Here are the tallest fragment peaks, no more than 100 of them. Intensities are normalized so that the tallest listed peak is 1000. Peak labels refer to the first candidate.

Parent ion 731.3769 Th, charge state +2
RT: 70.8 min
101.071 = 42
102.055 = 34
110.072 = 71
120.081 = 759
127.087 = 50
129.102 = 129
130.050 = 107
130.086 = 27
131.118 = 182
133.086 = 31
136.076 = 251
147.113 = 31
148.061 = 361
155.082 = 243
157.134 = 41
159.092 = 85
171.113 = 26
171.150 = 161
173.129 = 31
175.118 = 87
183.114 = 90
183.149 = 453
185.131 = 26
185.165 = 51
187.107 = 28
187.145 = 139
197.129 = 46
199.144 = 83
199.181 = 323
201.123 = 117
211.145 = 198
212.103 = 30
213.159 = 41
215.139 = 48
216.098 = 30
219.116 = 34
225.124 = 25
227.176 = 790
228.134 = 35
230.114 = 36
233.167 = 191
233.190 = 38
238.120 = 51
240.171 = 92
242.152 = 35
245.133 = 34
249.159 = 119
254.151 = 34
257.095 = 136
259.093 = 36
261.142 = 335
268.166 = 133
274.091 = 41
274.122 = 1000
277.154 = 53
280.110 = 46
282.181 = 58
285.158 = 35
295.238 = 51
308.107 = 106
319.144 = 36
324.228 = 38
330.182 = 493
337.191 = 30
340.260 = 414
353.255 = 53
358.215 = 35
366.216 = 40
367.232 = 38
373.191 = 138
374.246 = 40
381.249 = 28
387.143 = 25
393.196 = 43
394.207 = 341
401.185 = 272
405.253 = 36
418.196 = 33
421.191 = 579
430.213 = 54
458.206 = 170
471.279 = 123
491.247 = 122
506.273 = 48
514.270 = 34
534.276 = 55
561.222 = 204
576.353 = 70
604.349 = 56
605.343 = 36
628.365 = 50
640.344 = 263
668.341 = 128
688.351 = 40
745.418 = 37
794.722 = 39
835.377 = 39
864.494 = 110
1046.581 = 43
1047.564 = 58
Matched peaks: y1 (148.061), y2 (261.142), y4 (471.279), b2 (274.122), b3 (421.191), b4 (534.276), b6 (688.351), b7 (835.377), y1-H2O (130.050), a3 (393.196), internal-VGP (254.151), internal-IPG (268.166), internal-PIL (324.228), internal-FIP (358.215), internal-VGPI (367.232), internal-GPIL (381.249), internal-PGM[Oxidation]V (401.185), internal-PGM[Oxidation]VG (458.206), imm. E (102.055), imm. F (120.081)
Shortlist:
1. IC[Carbamidomethyl]FIPGM[Oxidation]VGPILE, 99%
Calculated mass: 1460.7407 Da
Matched intensity: 34%
Bond coverage: 8 of 12
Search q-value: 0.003
Source protein: Dedicator of cytokinesis protein 2 (Dock2, Q8C3J5)
Protein positions: 1081-1093
Taxon: Mus musculus
Precursor neutral mass: 1460.739 Da

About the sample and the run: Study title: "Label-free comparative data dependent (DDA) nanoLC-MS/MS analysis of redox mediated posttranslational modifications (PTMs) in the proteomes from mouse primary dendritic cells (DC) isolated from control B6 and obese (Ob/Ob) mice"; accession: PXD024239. The sample under study is from Mus musculus. For digestion, trypsin was used. The mass spectrometer used for acquisition was Q Exactive HF.